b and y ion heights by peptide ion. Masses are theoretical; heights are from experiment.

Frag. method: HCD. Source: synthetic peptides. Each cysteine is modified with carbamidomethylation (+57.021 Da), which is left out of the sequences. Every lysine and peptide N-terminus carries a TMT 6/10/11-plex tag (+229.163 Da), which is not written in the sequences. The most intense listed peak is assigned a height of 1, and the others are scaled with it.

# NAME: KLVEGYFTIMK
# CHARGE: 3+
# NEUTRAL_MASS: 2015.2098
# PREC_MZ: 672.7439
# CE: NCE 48
       m/z       Int.        ion
   294.218      0.690       b1++
   350.760      0.810       b2++
   376.276      0.900         y1
   400.294      0.530       b3++
   464.815      0.790       b4++
   493.326      0.920       b5++
   507.316      1.000         y2
   574.858      0.350       b6++
   587.428      0.450         b1
   620.400      0.270         y3
   648.392      0.100       b7++
   698.916      0.030       b8++
   700.512      0.210         b2
   721.448      0.220         y4
   799.581      0.110         b3
   868.516      0.060         y5
   928.623      0.130         b4
   985.645      0.150         b5
  1088.601      0.030         y7
  1148.708      0.060         b6
  1295.776      0.020         b7

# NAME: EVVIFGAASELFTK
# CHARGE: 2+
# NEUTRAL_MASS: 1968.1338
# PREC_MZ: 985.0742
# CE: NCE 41
       m/z       Int.        ion
   359.213      0.950         b1
   376.276      0.290         y1
   458.281      0.990         b2
   477.323      0.280         y2
   557.350      1.000         b3
   624.392      0.240         y3
   670.434      0.420         b4
   737.476      0.140         y4
   817.502      0.130         b5
   866.518      0.040         y5
   874.524      0.160         b6
   945.561      0.100         b7
   953.551      0.080         y6
  1016.598      0.050         b8
  1024.588      0.050         y7
  1095.625      0.030         y8
  1103.630      0.030         b9
  1152.646      0.080         y9
  1232.672      0.040        b10
  1299.715      0.060        y10
  1345.756      0.020        b11
  1412.799      0.030        y11
  1511.867      0.010        y12

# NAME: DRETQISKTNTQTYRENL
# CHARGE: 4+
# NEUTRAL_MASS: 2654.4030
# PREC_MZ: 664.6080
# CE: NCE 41
       m/z       Int.        ion
   132.102      0.154         y1
   246.145      0.103         y2
   251.153      0.564       b2++
   315.674      0.282       b3++
   345.197      0.436         b1
   366.198      0.103       b4++
   430.227      0.539       b5++
   472.945      0.256      b8+++
   486.769      0.256       b6++
   501.298      0.077         b2
   506.628      0.154      b9+++
   530.285      0.256       b7++
   531.289      0.205         y4
   544.642      0.692     b10+++
   578.325      0.539     b11+++
   630.341      0.179         b3
   642.348      0.051     y14+++
   654.693      0.590     b13+++
   694.352      0.487         y5
   708.914      0.077       b8++
   709.048      0.231     b14+++
   731.389      0.179         b4
   759.438      0.077       b9++
   771.078      0.154     y17+++
   795.400      0.897         y6
   798.931      0.179      y11++
   804.096      0.128     b16+++
   842.447      1.000      y12++
   859.447      0.205         b5
   866.983      0.103      b11++
   898.989      0.205      y13++
   923.458      0.410         y7
   931.013      0.103      b12++
   972.531      0.154         b6
  1013.542      0.103      y15++
  1024.506      0.410         y8
  1059.563      0.103         b7
  1078.063      0.103      y16++
  1138.549      0.256         y9
  1239.596      0.282        y10